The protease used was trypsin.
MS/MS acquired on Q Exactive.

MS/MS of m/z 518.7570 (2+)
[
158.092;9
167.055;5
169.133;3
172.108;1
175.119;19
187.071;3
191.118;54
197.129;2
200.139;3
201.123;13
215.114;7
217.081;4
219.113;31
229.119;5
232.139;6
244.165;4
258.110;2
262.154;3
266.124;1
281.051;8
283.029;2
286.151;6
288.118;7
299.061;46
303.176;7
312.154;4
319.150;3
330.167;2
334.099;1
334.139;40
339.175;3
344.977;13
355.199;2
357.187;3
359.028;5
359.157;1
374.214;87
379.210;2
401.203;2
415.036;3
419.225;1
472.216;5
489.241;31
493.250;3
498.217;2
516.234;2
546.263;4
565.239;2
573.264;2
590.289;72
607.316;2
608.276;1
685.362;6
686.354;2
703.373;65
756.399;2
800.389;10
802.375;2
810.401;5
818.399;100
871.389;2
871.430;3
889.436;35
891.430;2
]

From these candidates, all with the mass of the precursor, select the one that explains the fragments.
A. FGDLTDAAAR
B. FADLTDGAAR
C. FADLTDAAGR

(C)
The b and y ions that match come to 2 for A, 9 for B and 11 for C.

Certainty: 0.99
Marked peaks: 158.092 [y1-NH3], 175.119 [y1], 187.071 [internal AD], 191.118 [a2], 201.123 [internal DL-CO], 215.114 [y2-NH3], 217.081 [internal TD], 219.113 [b2], 229.119 [internal DL], 232.139 [y2], 258.110 [internal DAA], 286.151 [y3-NH3], 288.118 [internal TDA], 303.176 [y3], 312.154 [internal DLT-H2O], 330.167 [internal DLT], 334.139 [b3], 357.187 [y4-NH3], 359.157 [internal TDAA], 374.214 [y4], 401.203 [internal ADLT], 472.216 [y5-NH3], 489.241 [y5], 573.264 [y6-NH3], 590.289 [y6], 685.362 [y7-H2O], 703.373 [y7], 800.389 [y8-H2O], 818.399 [y8], 871.430 [y9-H2O], 889.436 [y9]